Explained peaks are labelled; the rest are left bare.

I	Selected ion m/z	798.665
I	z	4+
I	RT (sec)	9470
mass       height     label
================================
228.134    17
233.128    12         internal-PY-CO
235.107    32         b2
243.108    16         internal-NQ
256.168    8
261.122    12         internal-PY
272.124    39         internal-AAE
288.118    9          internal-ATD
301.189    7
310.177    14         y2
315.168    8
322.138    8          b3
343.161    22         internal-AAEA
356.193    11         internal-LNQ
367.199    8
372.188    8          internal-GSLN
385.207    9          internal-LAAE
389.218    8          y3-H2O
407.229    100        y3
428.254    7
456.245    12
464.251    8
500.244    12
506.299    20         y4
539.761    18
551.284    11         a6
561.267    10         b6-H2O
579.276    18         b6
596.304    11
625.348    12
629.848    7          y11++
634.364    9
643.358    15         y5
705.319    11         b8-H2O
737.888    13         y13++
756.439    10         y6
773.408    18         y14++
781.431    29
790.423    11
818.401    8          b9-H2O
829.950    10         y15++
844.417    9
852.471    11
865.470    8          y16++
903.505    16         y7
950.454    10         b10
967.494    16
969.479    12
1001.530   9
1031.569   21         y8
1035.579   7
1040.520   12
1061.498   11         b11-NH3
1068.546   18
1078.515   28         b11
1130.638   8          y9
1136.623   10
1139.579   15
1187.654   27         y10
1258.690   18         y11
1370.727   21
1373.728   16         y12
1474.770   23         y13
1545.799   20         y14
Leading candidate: YASSGIGSLNQLAAEALATDAGVQFLHVPYK
Assignment confidence: confident
Mods: none; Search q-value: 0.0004; Protein: Extra-cytoplasmic Solute Receptor (bug, Q1LJB2); Location: 166-196; Organism: Cupriavidus metallidurans; Stretches of unproven order: Y1-A2, S4-I6, G7-N10, L12-E15, Y30-K31
Probable second peptide in the scan: QVSFTDTIFIIGTR, 2+, precursor 799.43. Ions: 228.134 b2 | 315.168 b3 | 1035.579 y9 | 1136.623 y10 | 1370.727 y12

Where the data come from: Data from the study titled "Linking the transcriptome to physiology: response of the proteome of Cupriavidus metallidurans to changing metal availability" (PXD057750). Species of origin: Cupriavidus metallidurans CH34. Digested with trypsin. Run on Orbitrap Exploris 480, fragmented with HCD.